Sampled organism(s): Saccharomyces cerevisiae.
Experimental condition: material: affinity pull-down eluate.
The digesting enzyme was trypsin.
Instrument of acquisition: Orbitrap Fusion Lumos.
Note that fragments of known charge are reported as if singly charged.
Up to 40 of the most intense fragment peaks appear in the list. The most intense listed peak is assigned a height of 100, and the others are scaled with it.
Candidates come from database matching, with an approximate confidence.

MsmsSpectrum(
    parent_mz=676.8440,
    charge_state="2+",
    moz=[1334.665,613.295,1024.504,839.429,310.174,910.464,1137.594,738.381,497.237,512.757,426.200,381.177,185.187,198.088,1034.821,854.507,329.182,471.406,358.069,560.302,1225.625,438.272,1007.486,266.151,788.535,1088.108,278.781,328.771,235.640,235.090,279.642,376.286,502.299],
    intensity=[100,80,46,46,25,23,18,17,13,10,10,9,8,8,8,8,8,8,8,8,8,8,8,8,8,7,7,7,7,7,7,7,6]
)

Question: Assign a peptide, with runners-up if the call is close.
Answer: QSLNATANDKYK
Confidence: 0.99

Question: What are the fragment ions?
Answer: 310.17: y2; 438.27: y3; 738.38: y6; 839.43: y7; 910.46: y8; 1024.50: y9; 512.76: y9++; 1137.59: y10; 329.18: b3; 1007.49: y9-NH3; 560.30: y10-H2O++; 198.09: b2-H2O; 426.20: b4-NH3; 497.24: b5-NH3

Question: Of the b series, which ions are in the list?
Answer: b3.

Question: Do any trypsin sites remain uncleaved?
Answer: Number missed: 1, directly after K10.

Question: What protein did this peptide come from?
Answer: Dihydrolipoyllysine-residue acetyltransferase component of pyruvate dehydrogenase complex, mitochondrial (LAT1, P12695), residues 293 to 304.